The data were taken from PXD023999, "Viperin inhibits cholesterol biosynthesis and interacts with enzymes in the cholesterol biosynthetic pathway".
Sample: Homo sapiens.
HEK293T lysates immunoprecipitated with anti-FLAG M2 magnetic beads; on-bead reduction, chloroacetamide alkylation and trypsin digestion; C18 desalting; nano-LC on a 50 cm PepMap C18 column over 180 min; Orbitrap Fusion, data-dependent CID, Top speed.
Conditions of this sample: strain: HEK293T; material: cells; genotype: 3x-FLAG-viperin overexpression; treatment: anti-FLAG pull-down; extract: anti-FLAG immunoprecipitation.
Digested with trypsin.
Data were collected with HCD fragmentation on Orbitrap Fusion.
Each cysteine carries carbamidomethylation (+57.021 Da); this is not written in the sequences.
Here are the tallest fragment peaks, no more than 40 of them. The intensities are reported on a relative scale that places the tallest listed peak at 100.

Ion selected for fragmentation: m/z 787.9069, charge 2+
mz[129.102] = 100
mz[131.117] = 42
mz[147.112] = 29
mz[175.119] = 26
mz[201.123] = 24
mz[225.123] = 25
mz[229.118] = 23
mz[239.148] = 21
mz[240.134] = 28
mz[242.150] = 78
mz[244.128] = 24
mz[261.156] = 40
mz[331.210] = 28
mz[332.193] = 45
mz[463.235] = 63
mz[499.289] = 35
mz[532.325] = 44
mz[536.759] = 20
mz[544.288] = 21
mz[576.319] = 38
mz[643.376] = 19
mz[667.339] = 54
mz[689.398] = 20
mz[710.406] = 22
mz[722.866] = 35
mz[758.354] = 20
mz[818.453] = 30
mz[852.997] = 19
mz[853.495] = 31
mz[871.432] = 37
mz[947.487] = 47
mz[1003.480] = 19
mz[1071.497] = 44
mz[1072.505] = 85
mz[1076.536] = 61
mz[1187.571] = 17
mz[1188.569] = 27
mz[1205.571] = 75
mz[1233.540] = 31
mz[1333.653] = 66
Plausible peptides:
1. IQKEEEEILMANK, high
Modifications: none | Formula: C67H115N17O24S | Error: -1.8 ppm | Explained intensity: 56% | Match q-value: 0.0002 | From protein: Angiomotin (AMOT, Q4VCS5) | Protein positions: 727-739 | Protein's organism: Homo sapiens | Stretches of unproven order: I1-Q2
Marked peaks:
- 129.102: y1-H2O
- 242.150: b2
- 1205.571: y10
- 1333.653: y11
- 463.235: y4
- 1076.536: y9
- 667.339: y11++
- 947.487: y8
- 332.193: y3
- 261.156: y2
- 576.319: y5
- 499.289: b4
- 818.453: y7
- 147.112: y1
- 225.123: b2-NH3
- 244.128: y2-NH3
- 689.398: y6
- 1187.571: y10-H2O